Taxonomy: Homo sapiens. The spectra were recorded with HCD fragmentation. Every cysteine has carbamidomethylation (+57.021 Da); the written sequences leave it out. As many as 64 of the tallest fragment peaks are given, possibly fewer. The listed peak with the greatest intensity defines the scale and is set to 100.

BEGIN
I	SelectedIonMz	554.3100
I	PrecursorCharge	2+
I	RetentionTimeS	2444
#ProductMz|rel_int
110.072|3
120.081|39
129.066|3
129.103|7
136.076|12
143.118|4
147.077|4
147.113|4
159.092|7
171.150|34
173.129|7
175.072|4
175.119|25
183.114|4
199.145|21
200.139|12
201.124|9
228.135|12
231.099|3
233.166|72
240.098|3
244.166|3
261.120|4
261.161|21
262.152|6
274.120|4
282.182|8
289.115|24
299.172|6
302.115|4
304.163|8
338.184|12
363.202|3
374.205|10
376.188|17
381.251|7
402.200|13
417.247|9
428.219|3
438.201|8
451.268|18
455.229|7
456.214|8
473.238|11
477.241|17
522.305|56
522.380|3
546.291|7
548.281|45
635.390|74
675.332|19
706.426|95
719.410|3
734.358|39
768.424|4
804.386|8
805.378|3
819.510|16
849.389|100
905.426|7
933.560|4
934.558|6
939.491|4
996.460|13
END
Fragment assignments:
  175.119 y1 +R
  338.184 y2 +Y
  451.268 y3 +L
  522.305 y4 +A
  635.390 y5 +L
  706.426 y6 +A
  819.510 y7 +L
  933.560 y8 +N
  175.072 b2 +SS
  289.115 b3 +N
  402.200 b4 +L
  473.238 b5 +A
  455.229 b5-H2O
  456.214 b5-NH3
  147.077 a2
  261.120 a3
  374.205 a4
  299.172 int NLA
  136.076 Imm-Y
Likeliest peptide: SSNLALALYR [90%]
Modified residues: none | Formula: C49H82N14O15 | Precursor error: -2.7 ppm | From protein: Carboxypeptidase D (CPD, O75976) | Position in protein: 923-932 | Taxon: Homo sapiens | Measured neutral mass: 1106.605 Da